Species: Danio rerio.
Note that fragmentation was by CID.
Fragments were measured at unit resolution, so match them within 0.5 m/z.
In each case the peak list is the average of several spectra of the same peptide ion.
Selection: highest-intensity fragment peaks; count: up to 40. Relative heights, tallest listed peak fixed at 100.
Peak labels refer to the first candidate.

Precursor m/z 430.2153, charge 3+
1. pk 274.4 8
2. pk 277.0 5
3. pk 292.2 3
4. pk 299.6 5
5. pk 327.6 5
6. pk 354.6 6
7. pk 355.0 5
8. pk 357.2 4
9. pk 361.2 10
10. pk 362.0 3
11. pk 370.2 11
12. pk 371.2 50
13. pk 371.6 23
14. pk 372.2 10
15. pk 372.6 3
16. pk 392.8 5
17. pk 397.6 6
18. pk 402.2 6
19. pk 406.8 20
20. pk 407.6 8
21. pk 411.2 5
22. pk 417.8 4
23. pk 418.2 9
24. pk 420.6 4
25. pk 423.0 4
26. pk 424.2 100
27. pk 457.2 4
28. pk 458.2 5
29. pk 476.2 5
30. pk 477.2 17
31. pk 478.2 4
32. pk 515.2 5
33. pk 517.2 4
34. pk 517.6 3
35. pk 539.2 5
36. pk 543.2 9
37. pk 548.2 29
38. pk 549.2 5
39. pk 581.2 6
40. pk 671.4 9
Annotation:
| m/z | ion |
|---|---|
| 477.2 | y_4 |
| 548.2 | y_5 +A |
| 274.4 | y_5^2 |
| 354.6 | y_6^2 +C[Carbamidomethyl] |
| 411.2 | y_7^2 +L |
| 517.2 | y_9^2 +PD |
| 581.2 | b_5 |
| 371.2 | b_6^2 +C[Carbamidomethyl] |
| 406.8 | b_7^2 +A |
| 457.2 | b_8^2 +T |
| 424.2 | prec-18^3 |
| 478.2 | y_4 13C |
| 549.2 | y_5 13C |
Putative peptide: VRPDLC[Carbamidomethyl]ATDNK, confident
Modified residues: carbamidomethylation on C6 | Elemental formula: C52H89N17O19S | Calculated mass: 1287.6241 Da | Explained intensity: 59% | Bond coverage: 6 of 10